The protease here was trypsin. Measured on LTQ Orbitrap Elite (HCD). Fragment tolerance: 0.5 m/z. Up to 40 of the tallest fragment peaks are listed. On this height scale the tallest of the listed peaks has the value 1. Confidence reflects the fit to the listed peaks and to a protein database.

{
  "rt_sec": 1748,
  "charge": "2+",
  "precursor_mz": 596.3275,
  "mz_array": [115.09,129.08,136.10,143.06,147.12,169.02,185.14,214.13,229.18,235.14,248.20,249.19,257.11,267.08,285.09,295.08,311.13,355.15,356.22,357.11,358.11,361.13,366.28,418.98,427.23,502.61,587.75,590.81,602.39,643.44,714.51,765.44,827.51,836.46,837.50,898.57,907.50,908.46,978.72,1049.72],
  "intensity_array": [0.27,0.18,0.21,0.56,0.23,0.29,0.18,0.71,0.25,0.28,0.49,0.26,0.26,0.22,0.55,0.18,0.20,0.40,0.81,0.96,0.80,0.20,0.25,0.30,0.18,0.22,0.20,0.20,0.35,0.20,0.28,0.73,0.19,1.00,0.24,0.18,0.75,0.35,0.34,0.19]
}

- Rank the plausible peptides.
  1. AAAAAAYNSLLR (secure)

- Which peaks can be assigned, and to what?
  {"a2": 115.09, "imm(Y)": 136.10, "b2": 143.06, "b3": 214.13, "a4": 257.11, "b4-H2O": 267.08, "b4": 285.09, "b5": 356.22, "y7^2": 418.98, "b6": 427.23, "y5": 602.39, "y6": 765.44, "y7": 836.46, "y7 13C": 837.50, "y8": 907.50, "y8 13C": 908.46, "y9": 978.72, "y10": 1049.72}